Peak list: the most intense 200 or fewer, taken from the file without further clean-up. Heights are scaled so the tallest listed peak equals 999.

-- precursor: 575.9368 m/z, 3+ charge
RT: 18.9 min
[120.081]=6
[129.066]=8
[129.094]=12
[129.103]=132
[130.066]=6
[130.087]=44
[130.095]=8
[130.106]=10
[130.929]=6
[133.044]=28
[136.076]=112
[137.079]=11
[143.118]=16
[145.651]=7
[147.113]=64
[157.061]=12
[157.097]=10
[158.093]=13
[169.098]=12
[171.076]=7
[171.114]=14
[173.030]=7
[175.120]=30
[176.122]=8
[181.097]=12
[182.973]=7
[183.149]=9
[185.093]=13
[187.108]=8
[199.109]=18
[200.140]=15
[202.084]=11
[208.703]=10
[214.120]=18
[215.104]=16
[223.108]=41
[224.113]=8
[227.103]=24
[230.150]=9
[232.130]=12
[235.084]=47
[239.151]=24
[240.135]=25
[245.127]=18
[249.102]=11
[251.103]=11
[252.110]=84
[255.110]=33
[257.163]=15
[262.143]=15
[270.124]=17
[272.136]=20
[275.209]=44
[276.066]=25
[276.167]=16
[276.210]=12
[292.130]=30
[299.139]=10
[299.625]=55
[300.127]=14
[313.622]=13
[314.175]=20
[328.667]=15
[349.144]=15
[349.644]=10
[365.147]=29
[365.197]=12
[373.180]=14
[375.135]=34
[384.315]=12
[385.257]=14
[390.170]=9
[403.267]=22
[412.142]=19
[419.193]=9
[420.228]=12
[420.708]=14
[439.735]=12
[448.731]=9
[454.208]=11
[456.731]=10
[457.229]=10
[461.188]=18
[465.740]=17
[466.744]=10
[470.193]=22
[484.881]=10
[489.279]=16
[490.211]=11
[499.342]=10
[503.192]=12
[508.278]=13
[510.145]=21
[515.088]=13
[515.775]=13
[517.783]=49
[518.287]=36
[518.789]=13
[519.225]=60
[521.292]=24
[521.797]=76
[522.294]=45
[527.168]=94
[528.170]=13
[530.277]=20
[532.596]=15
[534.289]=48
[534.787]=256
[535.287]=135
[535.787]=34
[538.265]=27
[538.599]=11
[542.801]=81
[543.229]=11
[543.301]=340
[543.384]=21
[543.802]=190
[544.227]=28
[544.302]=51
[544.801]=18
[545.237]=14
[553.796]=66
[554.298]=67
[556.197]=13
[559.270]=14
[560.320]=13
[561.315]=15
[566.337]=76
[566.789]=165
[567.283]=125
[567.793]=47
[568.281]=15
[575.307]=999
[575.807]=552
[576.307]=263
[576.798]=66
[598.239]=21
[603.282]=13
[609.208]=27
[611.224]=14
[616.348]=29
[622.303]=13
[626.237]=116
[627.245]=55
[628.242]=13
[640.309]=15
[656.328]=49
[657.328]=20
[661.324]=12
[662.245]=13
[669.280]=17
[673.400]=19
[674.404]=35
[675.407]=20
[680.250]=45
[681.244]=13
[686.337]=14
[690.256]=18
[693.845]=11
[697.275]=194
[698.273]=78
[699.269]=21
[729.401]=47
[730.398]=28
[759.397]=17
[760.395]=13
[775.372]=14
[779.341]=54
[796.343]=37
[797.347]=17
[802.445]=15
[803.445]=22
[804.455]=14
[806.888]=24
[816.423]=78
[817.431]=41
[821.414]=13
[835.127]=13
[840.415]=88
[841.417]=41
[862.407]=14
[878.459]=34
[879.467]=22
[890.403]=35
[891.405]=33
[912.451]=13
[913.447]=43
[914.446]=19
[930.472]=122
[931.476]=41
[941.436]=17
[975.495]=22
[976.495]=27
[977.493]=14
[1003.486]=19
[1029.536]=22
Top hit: NHC[Carbamidomethyl]DVAVNSYYQKK
P(correct): 99%
Modifications: carbamidomethylation on C3 | Chemical formula: C74H112N22O24S | Monoisotopic mass: 1724.7941 Da | Cleavages seen: 12 of 13 | Neutral mass: 1724.789 Da | Stretches of unproven order: N1-H2
Peak labels:
| m/z | ion |
|---|---|
| 147.113 | y1 |
| 275.209 | y2 |
| 403.267 | y3 |
| 566.337 | y4 |
| 729.401 | y5 |
| 816.423 | y6 |
| 930.472 | y7 |
| 465.740 | y7^2 |
| 1029.536 | y8 |
| 252.110 | b2 |
| 412.142 | b3 |
| 527.168 | b4 |
| 626.237 | b5 |
| 313.622 | b5^2 |
| 697.275 | b6 |
| 349.144 | b6^2 |
| 796.343 | b7 |
| 129.103 | y1-H2O |
| 130.087 | y1-NH3 |
| 385.257 | y3-H2O |
| 913.447 | y7-NH3 |
| 456.731 | y7-H2O^2 |
| 457.229 | y7-NH3^2 |
| 235.084 | b2-NH3 |
| 510.145 | b4-NH3 |
| 609.208 | b5-NH3 |
| 680.250 | b6-NH3 |
| 490.211 | b9-H2O^2 |
| 598.239 | a5 |
| 669.280 | a6 |
| 365.147 | int NSY |
| 375.135 | int C[Carbamidomethyl]DV |
| 420.228 | int YQK |
| 133.044 | imm(C(cam)) |
| 136.076 | imm(Y) |
| 137.079 | imm(Y) isotope |
| 276.210 | y2 isotope |
| 349.644 | b6^2 isotope |
| 528.170 | b4 isotope |
| 627.245 | b5 isotope |
| 698.273 | b6 isotope |
| 730.398 | y5 isotope |
| 797.347 | b7 isotope |
| 817.431 | y6 isotope |
| 914.446 | y7-NH3 isotope |
| 931.476 | y7 isotope |

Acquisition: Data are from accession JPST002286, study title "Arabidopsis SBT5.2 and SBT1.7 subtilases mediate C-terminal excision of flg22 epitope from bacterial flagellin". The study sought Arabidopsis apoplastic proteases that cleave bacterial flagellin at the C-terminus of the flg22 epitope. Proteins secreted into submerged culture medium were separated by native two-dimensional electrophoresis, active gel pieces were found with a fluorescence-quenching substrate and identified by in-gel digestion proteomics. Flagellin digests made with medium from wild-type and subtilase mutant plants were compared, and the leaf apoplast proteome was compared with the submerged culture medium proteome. Conditions of this sample: organism: Arabidopsis thaliana; strain: Columbia; material: submerged culture medium; genotype: wild type; medium: B5 liquid medium with 1% sucrose; extract: Lys-C/trypsin digest. Protein cleavage by trypsin. Tandem mass spectra were obtained on Q Exactive by means of HCD fragmentation.